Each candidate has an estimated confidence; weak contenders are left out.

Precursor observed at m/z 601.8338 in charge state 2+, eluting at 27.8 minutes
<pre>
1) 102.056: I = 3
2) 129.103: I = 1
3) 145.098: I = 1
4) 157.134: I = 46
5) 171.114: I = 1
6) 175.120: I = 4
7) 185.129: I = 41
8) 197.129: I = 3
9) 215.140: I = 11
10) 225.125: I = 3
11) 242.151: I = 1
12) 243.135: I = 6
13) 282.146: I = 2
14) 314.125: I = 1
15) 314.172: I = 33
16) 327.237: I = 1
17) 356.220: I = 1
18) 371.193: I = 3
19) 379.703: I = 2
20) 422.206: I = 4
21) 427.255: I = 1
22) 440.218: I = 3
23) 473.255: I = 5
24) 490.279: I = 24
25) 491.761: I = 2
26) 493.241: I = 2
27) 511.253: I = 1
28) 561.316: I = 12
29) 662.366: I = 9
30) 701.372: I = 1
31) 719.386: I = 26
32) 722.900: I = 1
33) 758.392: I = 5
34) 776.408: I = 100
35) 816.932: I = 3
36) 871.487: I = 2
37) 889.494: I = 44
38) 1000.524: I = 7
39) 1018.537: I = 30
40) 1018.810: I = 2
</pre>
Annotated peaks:
- y1 +R, 175.120
- y4 +PFA, 490.279
- y5 +A, 561.316
- y6 +T, 662.366
- y7 +G, 719.386
- y8 +G, 776.408
- y9 +L, 889.494
- y10 +E, 1018.537
- b2 +AI, 185.129
- b3 +E, 314.172
- b4 +L, 427.255
- y4-NH3, 473.255
- y7-H2O, 701.372
- y8-H2O, 758.392
- y8-H2O++, 379.703
- y9-H2O, 871.487
- y10-H2O, 1000.524
- a2, 157.134
- LG internal, 171.114
- IE-CO internal, 215.140
- IE-H2O internal, 225.125
- IE internal, 243.135
- IEL internal, 356.220
- immonium E, 102.056
Call: AIELGGTAPFAR
Confidence in the match: confident
PTMs: none | Monoisotopic mass: 1201.6455 Da | Precursor error: +6.3 ppm | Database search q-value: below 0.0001 | From protein: HPCH/HPAI aldolase family protein (DVU_0343, Q72F71) | Organism: Nitratidesulfovibrio vulgaris | Precursor neutral mass: 1201.653 Da

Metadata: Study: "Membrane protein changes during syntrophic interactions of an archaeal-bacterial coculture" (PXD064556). The study covers Nitratidesulfovibrio vulgaris str. Hildenborough and Methanococcus maripaludis S2. Sample conditions: material: whole cells; medium: CCMA medium, anaerobic, 37 °C; time: stationary phase. The protein sample was treated with trypsin for digestion. Note that the data were acquired on Orbitrap Exploris 480 with HCD fragmentation.